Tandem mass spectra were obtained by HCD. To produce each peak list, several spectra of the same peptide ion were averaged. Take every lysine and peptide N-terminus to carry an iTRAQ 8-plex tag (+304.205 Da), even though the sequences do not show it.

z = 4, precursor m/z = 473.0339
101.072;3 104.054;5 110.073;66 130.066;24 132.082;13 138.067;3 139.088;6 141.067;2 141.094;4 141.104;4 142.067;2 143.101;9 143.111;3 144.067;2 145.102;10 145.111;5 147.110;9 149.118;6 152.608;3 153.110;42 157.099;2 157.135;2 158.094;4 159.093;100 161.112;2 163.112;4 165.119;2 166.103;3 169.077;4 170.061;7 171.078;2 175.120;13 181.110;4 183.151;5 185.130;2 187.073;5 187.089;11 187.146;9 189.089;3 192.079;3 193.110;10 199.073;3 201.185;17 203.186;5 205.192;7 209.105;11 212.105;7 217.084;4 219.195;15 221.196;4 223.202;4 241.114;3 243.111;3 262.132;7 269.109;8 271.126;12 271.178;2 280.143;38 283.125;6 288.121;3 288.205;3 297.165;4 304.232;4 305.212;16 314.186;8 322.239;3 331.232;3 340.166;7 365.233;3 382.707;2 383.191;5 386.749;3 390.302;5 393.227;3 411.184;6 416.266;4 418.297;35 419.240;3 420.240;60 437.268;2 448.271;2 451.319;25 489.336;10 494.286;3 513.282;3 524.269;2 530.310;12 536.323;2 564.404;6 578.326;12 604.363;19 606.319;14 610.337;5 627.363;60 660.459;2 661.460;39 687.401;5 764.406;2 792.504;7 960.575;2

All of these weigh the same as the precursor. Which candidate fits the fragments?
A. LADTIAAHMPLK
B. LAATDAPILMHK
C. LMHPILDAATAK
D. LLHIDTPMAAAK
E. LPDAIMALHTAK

A fits best.

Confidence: near certain
Peak assignments: 104.054 is M immonium | 110.073 is H immonium | 280.143 is AAH internal | 288.121 is ADT internal | 305.212 is tag ion | 331.232 is y3 2+ | 390.302 is a1 | 393.227 is IAAH internal | 411.184 is AAHM internal | 418.297 is b1 | 451.319 is y1 | 489.336 is b2 | 536.323 is y7 2+ | 564.404 is y2 | 604.363 is b3 | 661.460 is y3 | 687.401 is b4-H2O | 792.504 is y4 | 960.575 is b7